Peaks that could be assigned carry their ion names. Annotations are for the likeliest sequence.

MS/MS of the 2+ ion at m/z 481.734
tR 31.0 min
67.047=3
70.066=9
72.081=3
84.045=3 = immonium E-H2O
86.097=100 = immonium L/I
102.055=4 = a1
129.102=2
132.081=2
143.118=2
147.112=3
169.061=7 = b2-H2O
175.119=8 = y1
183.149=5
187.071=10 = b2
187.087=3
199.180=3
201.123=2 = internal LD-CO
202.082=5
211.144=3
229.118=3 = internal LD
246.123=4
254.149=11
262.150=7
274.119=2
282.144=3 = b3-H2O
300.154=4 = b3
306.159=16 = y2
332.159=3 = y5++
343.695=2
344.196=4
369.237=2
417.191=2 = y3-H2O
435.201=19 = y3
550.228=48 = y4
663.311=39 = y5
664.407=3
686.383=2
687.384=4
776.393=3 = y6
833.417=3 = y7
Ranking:
#1 EGILDEMR (very high, 99%)
Modified residues: none
Formula: C39H67N11O15S
Calculated monoisotopic mass: 961.4539 Da
Taxon: Nezara viridula
Neutral mass: 961.453 Da
Residues the ladder does not order: none

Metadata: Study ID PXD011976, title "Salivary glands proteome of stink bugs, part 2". Sample species: Nezara viridula. Experimental condition: material: salivary glands; sex and stage: mature female; extract: soluble protein extract, trypsin digest. Digestion was done with trypsin. Instrument | Q Exactive Plus.